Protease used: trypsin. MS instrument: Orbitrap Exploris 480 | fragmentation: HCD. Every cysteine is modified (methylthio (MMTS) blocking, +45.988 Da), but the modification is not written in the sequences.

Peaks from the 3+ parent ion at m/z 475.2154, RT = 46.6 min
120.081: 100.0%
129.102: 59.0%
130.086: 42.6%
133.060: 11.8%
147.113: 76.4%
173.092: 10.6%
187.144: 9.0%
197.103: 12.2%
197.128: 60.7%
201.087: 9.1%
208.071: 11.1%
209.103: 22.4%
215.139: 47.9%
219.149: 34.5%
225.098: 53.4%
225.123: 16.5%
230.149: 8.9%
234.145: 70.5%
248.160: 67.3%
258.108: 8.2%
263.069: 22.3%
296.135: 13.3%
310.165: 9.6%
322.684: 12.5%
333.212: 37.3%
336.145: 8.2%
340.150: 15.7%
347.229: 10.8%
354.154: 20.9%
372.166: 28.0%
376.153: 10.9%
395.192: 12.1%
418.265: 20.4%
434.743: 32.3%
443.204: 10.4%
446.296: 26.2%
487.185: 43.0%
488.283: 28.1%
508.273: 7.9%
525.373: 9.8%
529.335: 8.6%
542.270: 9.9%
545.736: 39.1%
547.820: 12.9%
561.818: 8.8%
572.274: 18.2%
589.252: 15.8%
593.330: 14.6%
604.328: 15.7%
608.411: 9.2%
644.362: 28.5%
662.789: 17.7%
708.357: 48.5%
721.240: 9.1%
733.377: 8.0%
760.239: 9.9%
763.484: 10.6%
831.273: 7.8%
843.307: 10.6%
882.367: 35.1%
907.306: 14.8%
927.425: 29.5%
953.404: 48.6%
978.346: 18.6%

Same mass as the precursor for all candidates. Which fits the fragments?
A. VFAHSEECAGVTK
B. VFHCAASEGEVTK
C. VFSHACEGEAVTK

The answer is C.

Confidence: 0.99
Peak identities: 120.081 imm(F); 147.113 y1; 248.160 y2; 129.102 y1-H2O; 953.404 y9; 130.086 y1-NH3; 545.736 y10++; 882.367 y8; 219.149 a2; 372.166 FSH internal; 354.154 FSH-H2O internal; 418.265 y4; 662.789 y12++; 589.252 y11++; 604.328 y6; 296.135 SHA internal; 347.229 y3; 443.204 FSHA internal; 542.270 b5; 230.149 y2-H2O; 258.108 GEA internal; 733.377 y7